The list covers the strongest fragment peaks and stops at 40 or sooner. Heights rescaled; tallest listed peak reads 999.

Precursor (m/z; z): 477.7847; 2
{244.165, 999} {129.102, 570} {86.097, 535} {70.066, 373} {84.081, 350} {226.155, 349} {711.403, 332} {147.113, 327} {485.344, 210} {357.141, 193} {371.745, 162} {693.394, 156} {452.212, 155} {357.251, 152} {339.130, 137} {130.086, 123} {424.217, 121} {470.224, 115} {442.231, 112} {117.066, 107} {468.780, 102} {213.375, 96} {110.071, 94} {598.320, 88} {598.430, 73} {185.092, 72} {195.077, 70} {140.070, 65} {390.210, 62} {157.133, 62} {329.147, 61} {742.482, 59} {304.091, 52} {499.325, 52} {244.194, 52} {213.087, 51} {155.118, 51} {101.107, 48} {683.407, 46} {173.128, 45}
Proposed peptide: [Gln->pyro-Glu]-QTGSLKLPK
Conf.: 50%
Next best: [Gln->pyro-Glu]-QTGSIKLPK (50%)
I/L variants: identical fragment masses.
Neutral mass: 953.555 Da
Assignments for the first candidate: 147.113 y1, 244.165 y2, 357.251 y3, 485.344 y4, 598.430 y5, 742.482 y7, 371.745 y7++, 213.087 b2, 357.141 b4, 470.224 b5, 598.320 b6, 711.403 b7, 129.102 y1-H2O, 130.086 y1-NH3, 226.155 y2-H2O, 195.077 b2-H2O, 339.130 b4-H2O, 452.212 b5-H2O, 693.394 b7-H2O, 185.092 a2, 329.147 a4, 442.231 a5, 683.407 a7, 468.780 parent-H2O++, 70.066 P immonium, 84.081 K-NH3 immonium, 86.097 L/I immonium, 101.107 K immonium

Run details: The sample was sourced from Maribacter sp. MAR_2009_72. The sample: strain: MAR_2009_72 (DSM 29384); material: cells; medium: HaHa_100V with 0.3 g/L casamino acids; treatment: galactose; dose: 2 g/L; time: harvest at OD600 0.25. Digestion was done with trypsin. Acquisition: HCD on Q Exactive HF.